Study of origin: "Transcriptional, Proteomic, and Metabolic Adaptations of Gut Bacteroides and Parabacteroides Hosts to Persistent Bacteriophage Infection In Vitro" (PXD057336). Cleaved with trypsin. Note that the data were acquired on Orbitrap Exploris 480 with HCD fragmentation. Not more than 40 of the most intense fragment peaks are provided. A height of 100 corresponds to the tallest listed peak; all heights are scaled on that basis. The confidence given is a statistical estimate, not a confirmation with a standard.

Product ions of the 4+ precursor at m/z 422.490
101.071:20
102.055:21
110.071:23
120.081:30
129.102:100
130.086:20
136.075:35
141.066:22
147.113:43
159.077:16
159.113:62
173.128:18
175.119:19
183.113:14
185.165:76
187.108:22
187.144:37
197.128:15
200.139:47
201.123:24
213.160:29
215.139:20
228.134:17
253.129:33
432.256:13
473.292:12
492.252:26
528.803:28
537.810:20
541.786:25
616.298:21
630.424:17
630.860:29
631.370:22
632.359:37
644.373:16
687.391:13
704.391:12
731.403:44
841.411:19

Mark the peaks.
101.07: imm. Q; 102.06: imm. E; 129.10: y1-H2O; 130.09: y1-NH3; 147.11: y1; 159.11: y4+++; 473.29: y8++; 528.80: y9-H2O++; 537.81: y9++; 630.86: y11++; 704.39: y6

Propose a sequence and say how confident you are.
ANQISVEIKNDLSKK [confident]

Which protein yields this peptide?
RNA polymerase Rpb6 (BT_0574, Q8AA91, Bacteroides thetaiotaomicron), residues 38 to 52 (shared; other genes: 1).

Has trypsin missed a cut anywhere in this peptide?
Cleavage did not occur after K9 and K14; the total is 2.

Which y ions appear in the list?
y1, y4, y6, y8, y9 and y11.